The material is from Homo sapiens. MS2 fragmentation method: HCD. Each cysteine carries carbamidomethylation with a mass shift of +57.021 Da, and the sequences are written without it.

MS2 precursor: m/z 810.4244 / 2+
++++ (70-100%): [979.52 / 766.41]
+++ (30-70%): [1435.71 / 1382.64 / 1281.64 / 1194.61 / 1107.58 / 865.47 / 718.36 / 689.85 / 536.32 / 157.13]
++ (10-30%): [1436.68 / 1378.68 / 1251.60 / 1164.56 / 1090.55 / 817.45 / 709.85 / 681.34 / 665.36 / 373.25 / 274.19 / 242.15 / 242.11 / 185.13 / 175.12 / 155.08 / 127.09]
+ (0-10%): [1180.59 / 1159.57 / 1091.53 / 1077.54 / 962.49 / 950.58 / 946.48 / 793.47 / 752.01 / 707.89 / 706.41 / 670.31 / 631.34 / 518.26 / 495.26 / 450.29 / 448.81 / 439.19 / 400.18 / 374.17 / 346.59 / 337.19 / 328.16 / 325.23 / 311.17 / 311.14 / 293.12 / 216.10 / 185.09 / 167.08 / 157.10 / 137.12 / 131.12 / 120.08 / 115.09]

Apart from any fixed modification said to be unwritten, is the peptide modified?
None to report.

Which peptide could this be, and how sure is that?
ALGPSSQNVTEYVVR
Conf.: 99%

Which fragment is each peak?
int(GP-CO) at 127.09 | int(GP) at 155.08 | int(PS-CO) at 157.10 | a2 at 157.13 | int(PS-H2O) at 167.08 | y1 at 175.12 | int(PS) at 185.09 | b2 at 185.13 | int(SQ) at 216.10 | int(GPS) at 242.11 | b3 at 242.15 | y2 at 274.19 | y3 at 373.25 | int(PSSQ) at 400.18 | b6-H2O at 495.26 | y4 at 536.32 | y5 at 665.36 | y12-NH3++ at 681.34 | y12++ at 689.85 | y13-NH3++ at 709.85 | y13++ at 718.36 | y6 at 766.41 | y7 at 865.47 | y8-NH3 at 962.49 | y8 at 979.52 | y9-NH3 at 1090.55 | y9 at 1107.58 | y10 at 1194.61 | y11 at 1281.64 | y13 at 1435.71

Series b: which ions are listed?
b2 and b3.

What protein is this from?
General transcription factor IIF subunit 1 (GTF2F1, P35269), residues 3 to 17.

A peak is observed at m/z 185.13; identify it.
That's b2 at m/z 185.13, in other words the first 2 residues (AL), charge 1+.

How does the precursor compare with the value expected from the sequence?
Compared with the calculated m/z (810.4230), the error amounts to +1.7 ppm.